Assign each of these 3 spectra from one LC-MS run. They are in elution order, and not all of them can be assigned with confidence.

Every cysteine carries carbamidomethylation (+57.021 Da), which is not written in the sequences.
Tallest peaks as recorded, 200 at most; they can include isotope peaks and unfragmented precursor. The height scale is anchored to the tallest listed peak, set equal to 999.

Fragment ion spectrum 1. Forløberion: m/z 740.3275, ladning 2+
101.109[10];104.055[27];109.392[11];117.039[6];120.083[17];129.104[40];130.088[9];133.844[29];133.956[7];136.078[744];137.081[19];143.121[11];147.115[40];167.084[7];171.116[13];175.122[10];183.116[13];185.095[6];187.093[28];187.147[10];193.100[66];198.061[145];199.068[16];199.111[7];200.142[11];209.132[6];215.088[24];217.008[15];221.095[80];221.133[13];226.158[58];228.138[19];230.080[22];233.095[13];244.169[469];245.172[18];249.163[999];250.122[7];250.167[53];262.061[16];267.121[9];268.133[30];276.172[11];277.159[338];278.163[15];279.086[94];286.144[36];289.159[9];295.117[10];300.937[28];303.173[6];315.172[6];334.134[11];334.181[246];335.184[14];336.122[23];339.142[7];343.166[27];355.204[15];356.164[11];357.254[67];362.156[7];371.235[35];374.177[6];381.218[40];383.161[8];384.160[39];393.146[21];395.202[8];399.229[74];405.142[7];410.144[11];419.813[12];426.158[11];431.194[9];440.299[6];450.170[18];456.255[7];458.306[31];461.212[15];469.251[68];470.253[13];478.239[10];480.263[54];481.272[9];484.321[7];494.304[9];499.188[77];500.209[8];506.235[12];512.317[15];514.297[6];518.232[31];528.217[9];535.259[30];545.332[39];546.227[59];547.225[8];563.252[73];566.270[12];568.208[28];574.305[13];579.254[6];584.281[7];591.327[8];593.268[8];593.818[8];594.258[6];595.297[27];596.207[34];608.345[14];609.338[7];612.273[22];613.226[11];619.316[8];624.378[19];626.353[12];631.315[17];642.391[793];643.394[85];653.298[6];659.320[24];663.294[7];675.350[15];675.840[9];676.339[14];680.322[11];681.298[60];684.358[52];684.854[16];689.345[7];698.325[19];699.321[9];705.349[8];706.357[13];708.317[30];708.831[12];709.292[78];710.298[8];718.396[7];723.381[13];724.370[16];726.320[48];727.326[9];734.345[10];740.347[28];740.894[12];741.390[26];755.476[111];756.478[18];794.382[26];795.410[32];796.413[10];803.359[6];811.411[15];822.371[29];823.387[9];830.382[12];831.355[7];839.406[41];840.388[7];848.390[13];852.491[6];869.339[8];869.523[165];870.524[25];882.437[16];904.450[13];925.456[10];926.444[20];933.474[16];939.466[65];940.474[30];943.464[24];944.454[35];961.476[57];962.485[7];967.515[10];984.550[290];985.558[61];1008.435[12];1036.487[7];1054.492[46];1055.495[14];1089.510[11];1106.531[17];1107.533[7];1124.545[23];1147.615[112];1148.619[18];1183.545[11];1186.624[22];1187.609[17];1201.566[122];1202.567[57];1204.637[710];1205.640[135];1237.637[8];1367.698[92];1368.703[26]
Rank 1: MM[+15.9949]FDGSSIDGFTR (tentative); M[+15.9949]MFDGSSIDGFTR (doubtful)
Localization is not certain.
Matched peaks for the leading candidate: 175.12 y(1); 276.17 y(2); 480.26 y(4); 595.30 y(5); 795.41 y(7); 882.44 y(8); 939.47 y(9); 1054.49 y(10); 1201.57 y(11); 279.09 b(2); 426.16 b(3); 1036.49 y(10)-H2O; 1183.55 y(11)-H2O; 215.09 b(2)-CH4SO; 362.16 b(3)-CH4SO; 104.06 immonium M; 120.08 immonium F; 796.41 y(7) isotope; 940.47 y(9) isotope; 1055.50 y(10) isotope; 1202.57 y(11) isotope
Likely also present: IYGYDNLPSTLPK, 2+, precursor 740.90. Ions: 147.12 y(1); 244.17 y(2); 277.16 b(2); 334.18 b(3); 357.25 y(3); 458.31 y(4); 612.27 b(5); 642.39 y(6); 726.32 b(6); 755.48 y(7); 839.41 b(7); 869.52 y(8); 984.55 y(9); 1124.55 b(10); 1147.62 y(10); 1204.64 y(11); 1367.70 y(12)

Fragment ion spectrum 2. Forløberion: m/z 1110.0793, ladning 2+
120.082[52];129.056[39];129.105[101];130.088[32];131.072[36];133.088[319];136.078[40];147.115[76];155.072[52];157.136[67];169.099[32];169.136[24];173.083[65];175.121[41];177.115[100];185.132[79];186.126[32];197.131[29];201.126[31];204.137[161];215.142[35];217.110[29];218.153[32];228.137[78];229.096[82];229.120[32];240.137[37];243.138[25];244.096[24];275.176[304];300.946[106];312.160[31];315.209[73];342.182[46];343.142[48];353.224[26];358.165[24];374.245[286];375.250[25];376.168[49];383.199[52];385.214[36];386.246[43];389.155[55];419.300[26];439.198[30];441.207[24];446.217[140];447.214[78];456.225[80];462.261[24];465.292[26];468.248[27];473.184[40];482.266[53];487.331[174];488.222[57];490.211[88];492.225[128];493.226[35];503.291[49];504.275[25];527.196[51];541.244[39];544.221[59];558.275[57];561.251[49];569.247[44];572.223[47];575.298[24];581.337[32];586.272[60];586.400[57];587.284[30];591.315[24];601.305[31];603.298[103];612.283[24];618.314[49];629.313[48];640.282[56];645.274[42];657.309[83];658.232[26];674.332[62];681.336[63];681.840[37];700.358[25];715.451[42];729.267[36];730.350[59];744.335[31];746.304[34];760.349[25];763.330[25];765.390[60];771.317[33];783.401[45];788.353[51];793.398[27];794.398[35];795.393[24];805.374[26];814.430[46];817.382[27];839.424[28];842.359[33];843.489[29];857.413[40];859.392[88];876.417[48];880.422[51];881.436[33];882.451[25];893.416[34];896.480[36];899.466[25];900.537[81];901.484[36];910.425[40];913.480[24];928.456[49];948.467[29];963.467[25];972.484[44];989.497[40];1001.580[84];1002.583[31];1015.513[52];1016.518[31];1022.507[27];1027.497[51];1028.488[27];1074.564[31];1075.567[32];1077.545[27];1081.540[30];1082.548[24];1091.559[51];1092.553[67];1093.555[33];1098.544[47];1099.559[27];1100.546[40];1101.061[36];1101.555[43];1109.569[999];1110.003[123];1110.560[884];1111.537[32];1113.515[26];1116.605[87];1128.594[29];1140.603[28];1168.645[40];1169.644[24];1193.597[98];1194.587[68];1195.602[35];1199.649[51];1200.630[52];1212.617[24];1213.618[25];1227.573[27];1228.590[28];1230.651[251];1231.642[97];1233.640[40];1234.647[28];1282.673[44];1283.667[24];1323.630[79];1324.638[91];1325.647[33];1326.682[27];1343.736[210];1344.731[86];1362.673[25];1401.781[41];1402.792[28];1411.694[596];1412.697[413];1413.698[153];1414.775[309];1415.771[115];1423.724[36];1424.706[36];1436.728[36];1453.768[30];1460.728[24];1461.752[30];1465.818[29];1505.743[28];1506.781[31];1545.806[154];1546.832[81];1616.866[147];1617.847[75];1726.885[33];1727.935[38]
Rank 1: INNNFAMALNDTGQEVIVAGK (confident)
Matched peaks: 147.12 y(1); 204.14 y(2); 275.18 y(3); 374.25 y(4); 487.33 y(5); 586.40 y(6); 715.45 y(7); 1001.58 y(10); 1116.61 y(11); 1230.65 y(12); 1343.74 y(13); 1414.78 y(14); 1545.81 y(15); 1616.87 y(16); 228.14 b(2); 342.18 b(3); 456.23 b(4); 603.30 b(5); 674.33 b(6); 805.37 b(7); 876.42 b(8); 989.50 b(9); 129.11 y(1)-H2O; 130.09 y(1)-NH3; 186.13 y(2)-H2O; 1213.62 y(12)-NH3; 439.20 b(4)-NH3; 586.27 b(5)-NH3; 657.31 b(6)-NH3; 788.35 b(7)-NH3; 859.39 b(8)-NH3; 972.48 b(9)-NH3; 575.30 a(5); 343.14 int(NNN); 376.17 int(NNF); 490.21 int(NNNF); 120.08 immonium F; 375.25 y(4) isotope; 1002.58 y(10) isotope; 1344.73 y(13) isotope; 1415.77 y(14) isotope

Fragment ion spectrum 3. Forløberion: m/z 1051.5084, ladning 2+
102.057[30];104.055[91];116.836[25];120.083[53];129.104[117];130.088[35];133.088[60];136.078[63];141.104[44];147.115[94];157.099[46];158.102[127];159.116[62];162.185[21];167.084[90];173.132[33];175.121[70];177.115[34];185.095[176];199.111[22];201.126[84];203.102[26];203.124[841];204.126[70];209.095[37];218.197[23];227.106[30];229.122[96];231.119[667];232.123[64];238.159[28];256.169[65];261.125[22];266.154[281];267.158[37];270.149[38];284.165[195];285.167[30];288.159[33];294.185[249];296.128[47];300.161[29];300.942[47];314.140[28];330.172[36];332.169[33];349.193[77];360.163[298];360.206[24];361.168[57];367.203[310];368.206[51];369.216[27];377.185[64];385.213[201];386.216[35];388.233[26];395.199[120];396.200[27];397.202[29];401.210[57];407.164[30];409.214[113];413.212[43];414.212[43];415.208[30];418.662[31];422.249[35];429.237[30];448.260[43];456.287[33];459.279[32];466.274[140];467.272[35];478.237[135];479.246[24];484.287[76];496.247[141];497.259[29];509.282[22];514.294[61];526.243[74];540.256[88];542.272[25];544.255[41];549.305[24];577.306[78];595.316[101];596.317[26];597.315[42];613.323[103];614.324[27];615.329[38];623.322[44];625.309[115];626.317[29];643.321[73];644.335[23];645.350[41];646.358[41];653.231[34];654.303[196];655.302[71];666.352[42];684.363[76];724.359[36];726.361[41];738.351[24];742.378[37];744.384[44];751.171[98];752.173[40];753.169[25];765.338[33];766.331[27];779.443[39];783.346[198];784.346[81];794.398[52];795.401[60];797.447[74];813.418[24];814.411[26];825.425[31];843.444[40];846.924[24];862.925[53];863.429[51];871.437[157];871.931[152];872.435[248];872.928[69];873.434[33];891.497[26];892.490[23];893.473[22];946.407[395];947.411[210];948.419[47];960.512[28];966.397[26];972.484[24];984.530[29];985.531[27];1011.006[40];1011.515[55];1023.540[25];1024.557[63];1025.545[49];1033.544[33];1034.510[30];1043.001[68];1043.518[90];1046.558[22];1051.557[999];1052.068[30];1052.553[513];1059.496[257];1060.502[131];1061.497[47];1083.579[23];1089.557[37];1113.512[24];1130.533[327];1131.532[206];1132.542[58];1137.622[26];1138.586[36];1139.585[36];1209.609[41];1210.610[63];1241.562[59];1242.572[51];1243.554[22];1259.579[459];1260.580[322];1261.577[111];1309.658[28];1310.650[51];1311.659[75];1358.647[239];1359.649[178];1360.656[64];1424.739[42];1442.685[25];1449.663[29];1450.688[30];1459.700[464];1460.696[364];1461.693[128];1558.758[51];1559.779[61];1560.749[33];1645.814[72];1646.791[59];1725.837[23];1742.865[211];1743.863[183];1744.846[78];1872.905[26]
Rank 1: MVEPSVTVEALYENMDFK (confident)
Matched peaks: 147.12 y(1); 294.19 y(2); 409.21 y(3); 540.26 y(4); 654.30 y(5); 783.35 y(6); 946.41 y(7); 1059.50 y(8); 1130.53 y(9); 1259.58 y(10); 1358.65 y(11); 1459.70 y(12); 1558.76 y(13); 1645.81 y(14); 1742.87 y(15); 231.12 b(2); 360.16 b(3); 544.26 b(5); 643.32 b(6); 843.44 b(8); 972.48 b(9); 1043.52 b(10); 129.10 y(1)-H2O; 130.09 y(1)-NH3; 765.34 y(6)-H2O; 1113.51 y(9)-NH3; 1241.56 y(10)-H2O; 1725.84 y(15)-NH3; 862.93 y(15)-H2O++; 526.24 b(5)-H2O; 625.31 b(6)-H2O; 726.36 b(7)-H2O; 825.43 b(8)-H2O; 203.12 a(2); 332.17 a(3); 615.33 a(6); 1043.00 prec-NH3++; 157.10 int(PS-CO); 167.08 int(PS-H2O); 173.13 int(VT-CO); 185.10 int(PS); 199.11 int(EP-CO); 201.13 int(VT); 209.10 int(EP-H2O); 227.11 int(EP); 229.12 int(VE); 266.15 int(PSV-H2O); 270.15 int(SVT-H2O); 284.17 int(PSV); 288.16 int(SVT); 296.13 int(EPS-H2O); 300.16 int(VEA); 314.14 int(EPS); 330.17 int(TVE); 385.21 int(PSVT); 401.21 int(TVEA); 407.16 int(YEN); 413.21 int(VEPS); 429.24 int(VTVE); 484.29 int(PSVTV); 613.32 int(PSVTVE); 102.06 immonium E; 104.06 immonium M; 120.08 immonium F; 136.08 immonium Y; 204.13 a(2) isotope; 232.12 b(2) isotope; 267.16 int(PSV-H2O) isotope; 285.17 int(PSV) isotope; 361.17 b(3) isotope; 386.22 int(PSVT) isotope; 614.32 int(PSVTVE) isotope; 626.32 b(6)-H2O isotope; 655.30 y(5) isotope; 784.35 y(6) isotope; 863.43 y(15)-H2O++ isotope; 947.41 y(7) isotope; 948.42 y(7) 2nd isotope; 1060.50 y(8) isotope; 1061.50 y(8) 2nd isotope; 1131.53 y(9) isotope; 1132.54 y(9) 2nd isotope; 1242.57 y(10)-H2O isotope; 1260.58 y(10) isotope; 1261.58 y(10) 2nd isotope; 1359.65 y(11) isotope; 1360.66 y(11) 2nd isotope; 1460.70 y(12) isotope; 1461.69 y(12) 2nd isotope; 1743.86 y(15) isotope

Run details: Recorded for this sample: material: bacterial cells; medium: meat simulation medium; time: exponential growth phase. The proteins had been digested by trypsin. Instrument: Q Exactive HF-X (fragmentation by HCD).